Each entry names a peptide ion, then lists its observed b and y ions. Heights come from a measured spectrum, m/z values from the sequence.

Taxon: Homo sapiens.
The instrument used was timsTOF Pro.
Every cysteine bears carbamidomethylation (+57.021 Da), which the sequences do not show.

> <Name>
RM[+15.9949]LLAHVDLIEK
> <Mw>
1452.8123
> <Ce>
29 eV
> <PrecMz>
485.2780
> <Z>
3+
Mass      Abundance Ion
=============================
276.155   5         y2
369.708   80        b6²⁺
389.239   12        y3
417.228   52        b3
419.242   49        b7²⁺
427.243   100       y7²⁺
462.761   71        y8²⁺
476.755   63        b8²⁺
502.324   49        y4
530.312   43        b4
533.297   53        b9²⁺
601.349   13        b5
617.350   26        y5
716.419   52        y6
738.408   24        b6
924.515   32        y8
952.503   26        b8

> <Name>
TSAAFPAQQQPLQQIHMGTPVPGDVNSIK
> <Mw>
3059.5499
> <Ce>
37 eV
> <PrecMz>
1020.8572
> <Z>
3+
Mass      Abundance Ion
=============================
260.124   54        b3
331.161   18        b4
478.230   100       b5
560.340   52        y5
646.320   77        b7
902.437   54        b9
910.970   85        y17²⁺
1025.563  44        y10
1030.495  72        b10
1144.097  73        y21²⁺
1193.602  52        b23²⁺
1292.171  41        y24²⁺
1300.650  29        b25²⁺

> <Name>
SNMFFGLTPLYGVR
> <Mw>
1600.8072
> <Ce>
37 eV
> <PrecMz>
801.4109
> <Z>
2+
Mass      Abundance Ion
=============================
202.082   20        b2
331.209   14        y3
333.123   27        b3
480.191   31        b4
494.272   17        y4
607.356   11        y5
627.260   15        b5
684.281   19        b6
704.409   21        y6
797.365   30        b7
805.457   54        y7
898.413   7         b8
918.541   12        y8
975.562   100       y9
1122.631  31        y10
1269.699  13        y11

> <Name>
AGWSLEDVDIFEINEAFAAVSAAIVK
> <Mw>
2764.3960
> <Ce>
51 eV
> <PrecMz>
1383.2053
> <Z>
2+
Mass      Abundance Ion
=============================
402.177   29        b4
588.372   57        y6
644.304   79        b6
687.440   60        y7
758.477   9         y8
858.399   100       b8
973.426   22        b9
1290.705  8         y13

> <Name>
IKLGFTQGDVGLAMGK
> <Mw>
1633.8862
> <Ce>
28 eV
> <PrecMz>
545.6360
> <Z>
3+
Mass      Abundance Ion
=============================
406.212   73        y4
519.296   91        y5
576.317   55        y6
660.408   69        b6
675.386   56        y7
847.434   100       y9

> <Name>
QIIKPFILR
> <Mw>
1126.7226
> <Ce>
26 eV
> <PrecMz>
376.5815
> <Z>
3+
Mass      Abundance Ion
=============================
288.203   36        y2
323.208   59        y5²⁺
387.255   28        y6²⁺
401.287   100       y3
548.355   47        y4
645.408   70        y5
773.503   38        y6

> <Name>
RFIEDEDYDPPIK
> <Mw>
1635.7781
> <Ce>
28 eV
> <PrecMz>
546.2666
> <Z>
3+
Mass      Abundance Ion
=============================
304.177   30        b2
357.250   57        y3
417.261   64        b3
454.302   100       y4
546.248   49        y9²⁺
546.303   29        b4
569.329   29        y5
661.330   56        b5
732.393   36        y6
790.373   21        b6
847.420   43        y7
905.400   50        b7

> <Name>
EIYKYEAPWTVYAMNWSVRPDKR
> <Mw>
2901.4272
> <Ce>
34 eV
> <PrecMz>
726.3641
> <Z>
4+
Mass      Abundance Ion
=============================
303.214   100       y2
641.311   34        b10²⁺
644.833   52        y10²⁺
680.351   84        y11²⁺
697.356   55        b5
761.883   96        y12²⁺
811.417   81        y13²⁺
826.398   25        b6
861.941   48        y14²⁺
897.435   28        b7
954.981   50        y15²⁺
1003.507  18        y16²⁺
1116.527  13        b18²⁺
1180.567  59        b9